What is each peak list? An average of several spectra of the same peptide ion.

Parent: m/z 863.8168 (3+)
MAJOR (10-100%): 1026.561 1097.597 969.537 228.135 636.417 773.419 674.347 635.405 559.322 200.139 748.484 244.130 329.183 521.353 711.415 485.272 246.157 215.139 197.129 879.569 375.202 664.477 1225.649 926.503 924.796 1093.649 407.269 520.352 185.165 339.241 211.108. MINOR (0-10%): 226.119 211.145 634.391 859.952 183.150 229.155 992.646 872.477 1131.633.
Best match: NLTPLKLVINSGNGAAGPVVDAIEAR
ID confidence: 99%
PTMs: none | Elemental formula: C113H193N33O36 | Calculated mass: 2588.4286 Da | Matched intensity: 71% | Stretches of unproven order: N1-L2, P4-V8, N10-N13, P18-V19, A22-I23, A25-R26
Peak identities:
- y2, 246.157
- y3, 375.202
- y5, 559.322
- y6, 674.347
- y7, 773.419
- y9, 969.537
- y9++, 485.272
- y10, 1026.561
- y11, 1097.597
- y13, 1225.649
- b2, 228.135
- b3, 329.183
- b8, 879.569
- b9, 992.646
- b14++, 711.415
- b2-NH3, 211.108
- a2, 200.139
- int. PL-CO, 183.150
- int. PV, 197.129
- int. PL, 211.145
- int. LT, 215.139
- int. AGP, 226.119
- int. PLK, 339.241
- int. PLKLVI, 664.477

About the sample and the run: Sample species: Escherichia coli. Fragmentation: HCD.